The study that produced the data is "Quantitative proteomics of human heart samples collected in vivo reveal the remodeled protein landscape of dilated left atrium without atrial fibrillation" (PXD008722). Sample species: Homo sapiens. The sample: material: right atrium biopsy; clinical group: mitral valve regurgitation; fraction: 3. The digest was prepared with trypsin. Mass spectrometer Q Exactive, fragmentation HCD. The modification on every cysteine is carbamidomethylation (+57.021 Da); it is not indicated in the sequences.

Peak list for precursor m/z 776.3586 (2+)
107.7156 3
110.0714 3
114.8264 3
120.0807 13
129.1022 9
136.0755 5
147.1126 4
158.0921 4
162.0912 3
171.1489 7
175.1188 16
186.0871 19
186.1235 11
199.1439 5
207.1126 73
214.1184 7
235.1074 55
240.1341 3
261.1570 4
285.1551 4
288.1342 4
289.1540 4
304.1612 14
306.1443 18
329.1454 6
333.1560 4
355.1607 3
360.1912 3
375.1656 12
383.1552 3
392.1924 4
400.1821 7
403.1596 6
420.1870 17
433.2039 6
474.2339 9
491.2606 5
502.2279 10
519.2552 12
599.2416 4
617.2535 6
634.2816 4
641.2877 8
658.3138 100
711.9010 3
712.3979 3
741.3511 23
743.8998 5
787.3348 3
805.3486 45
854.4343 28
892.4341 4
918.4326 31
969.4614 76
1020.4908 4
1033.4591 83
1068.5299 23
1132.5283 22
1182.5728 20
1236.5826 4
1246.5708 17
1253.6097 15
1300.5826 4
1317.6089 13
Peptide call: SFANVDIM[Oxidation]PQEER (high, 99%)
Mass error: -0.6 ppm | Cleavages seen: 10 of 12 | Species: Homo sapiens
Fragment matches:
107.7156 3 ?
110.0714 3 ?
114.8264 3 ?
120.0807 13 imm F
129.1022 9 ?
136.0755 5 ?
147.1126 4 ?
158.0921 4 y1-17
162.0912 3 ?
171.1489 7 ?
175.1188 16 y1
186.0871 19 int. AN
186.1235 11 int. NV-28
199.1439 5 ?
207.1126 73 a2
214.1184 7 int. NV
235.1074 55 b2
240.1341 3 ?
261.1570 4 ?
285.1551 4 int. ANV
288.1342 4 b3-18
289.1540 4 ?
304.1612 14 y2
306.1443 18 b3
329.1454 6 int. NVD
333.1560 4 int. FAN
355.1607 3 int. PQE
360.1912 3 ?
375.1656 12 ?
383.1552 3 ?
392.1924 4 a4
400.1821 7 int. ANVD
403.1596 6 b4-17
420.1870 17 b4
433.2039 6 y3
474.2339 9 ?
491.2606 5 a5
502.2279 10 b5-17
519.2552 12 b5
599.2416 4 ?
617.2535 6 b6-17
634.2816 4 b6
641.2877 8 y5-17
658.3138 100 y5
711.9010 3 ?
712.3979 3 ?
741.3511 23 y6-64
743.8998 5 ?
787.3348 3 y6-18
805.3486 45 y6
854.4343 28 y7-64
892.4341 4 ?
918.4326 31 y7
969.4614 76 y8-64
1020.4908 4 ?
1033.4591 83 y8
1068.5299 23 y9-64
1132.5283 22 y9
1182.5728 20 y10-64
1236.5826 4 ?
1246.5708 17 y10
1253.6097 15 y11-64
1300.5826 4 y11-17
1317.6089 13 y11